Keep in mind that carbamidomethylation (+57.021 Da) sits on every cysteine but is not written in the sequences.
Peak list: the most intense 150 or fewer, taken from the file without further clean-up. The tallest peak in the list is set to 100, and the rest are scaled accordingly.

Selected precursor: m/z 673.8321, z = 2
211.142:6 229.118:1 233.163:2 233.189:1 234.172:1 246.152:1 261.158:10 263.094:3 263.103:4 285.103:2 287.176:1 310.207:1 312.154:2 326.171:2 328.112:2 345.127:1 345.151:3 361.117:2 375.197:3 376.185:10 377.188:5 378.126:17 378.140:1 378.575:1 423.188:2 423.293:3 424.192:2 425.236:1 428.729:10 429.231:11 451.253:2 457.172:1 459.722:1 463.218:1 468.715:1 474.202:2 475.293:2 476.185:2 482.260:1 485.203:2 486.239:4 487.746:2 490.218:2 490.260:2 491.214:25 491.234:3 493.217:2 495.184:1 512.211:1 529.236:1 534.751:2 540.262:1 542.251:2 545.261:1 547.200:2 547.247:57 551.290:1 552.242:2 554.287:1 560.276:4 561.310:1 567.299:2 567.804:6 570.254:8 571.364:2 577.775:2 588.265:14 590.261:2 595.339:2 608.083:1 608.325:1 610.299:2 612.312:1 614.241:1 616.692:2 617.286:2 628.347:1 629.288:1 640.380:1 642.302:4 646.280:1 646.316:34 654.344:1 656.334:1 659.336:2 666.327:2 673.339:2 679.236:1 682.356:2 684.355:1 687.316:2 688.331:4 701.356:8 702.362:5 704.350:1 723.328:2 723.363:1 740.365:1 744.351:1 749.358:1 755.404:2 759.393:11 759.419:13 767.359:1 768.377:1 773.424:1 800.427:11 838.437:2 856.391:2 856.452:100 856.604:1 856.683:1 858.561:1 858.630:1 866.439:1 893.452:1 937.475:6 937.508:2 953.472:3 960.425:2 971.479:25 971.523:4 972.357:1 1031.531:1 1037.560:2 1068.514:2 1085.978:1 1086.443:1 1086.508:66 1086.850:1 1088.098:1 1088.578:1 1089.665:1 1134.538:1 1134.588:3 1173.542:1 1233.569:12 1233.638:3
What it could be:
  IFDDPLVGDEAR, high, 99%
Matched intensity: 73% | Bond coverage: 10 of 11 | Source protein: ferredoxin--NADP(+) reductase (CCNA_03314, A0A0H3CCT2) | Position in protein: 212-223 | Order taken from the database: A11-R12
Fragment assignments: 856.452 -> y8 | 1086.508 -> y10 | 547.247 -> y5 | 646.316 -> y6 | 971.479 -> y9 | 491.214 -> b4 | 378.126 -> internal FDD | 588.265 -> b5 | 1233.569 -> y11 | 429.231 -> y8 2+ isotope | 800.427 -> b7 | 759.393 -> y7 | 428.729 -> y8 2+ | 261.158 -> b2 | 376.185 -> b3 | 570.254 -> b5-H2O | 701.356 -> b6 | 211.142 -> internal PL | 377.188 -> b3 isotope | 702.362 -> b6 isotope | 263.103 -> internal FD | 486.239 -> y9 2+ | 375.197 -> y3 | 953.472 -> y9-H2O | 1068.514 -> y10-H2O | 233.163 -> a2 | 328.112 -> internal DDP | 838.437 -> y8-H2O | 326.171 -> internal DPL | 617.286 -> y11 2+ | 534.751 -> y10-H2O 2+ | 490.218 -> y4 | 425.236 -> internal DPLV | 529.236 -> y5-H2O | 246.152 -> y2 | 482.260 -> internal PLVGD | 629.288 -> y6-NH3 | 463.218 -> a4

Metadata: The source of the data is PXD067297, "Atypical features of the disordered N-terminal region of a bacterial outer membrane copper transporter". Organism: Caulobacter vibrioides NA1000. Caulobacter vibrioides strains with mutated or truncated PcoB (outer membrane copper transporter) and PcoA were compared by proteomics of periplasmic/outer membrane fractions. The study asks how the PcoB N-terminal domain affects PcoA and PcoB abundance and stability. Experimental condition: strain: NA1000; medium: PYE. Digestion was done with trypsin. Instrument | timsTOF Pro.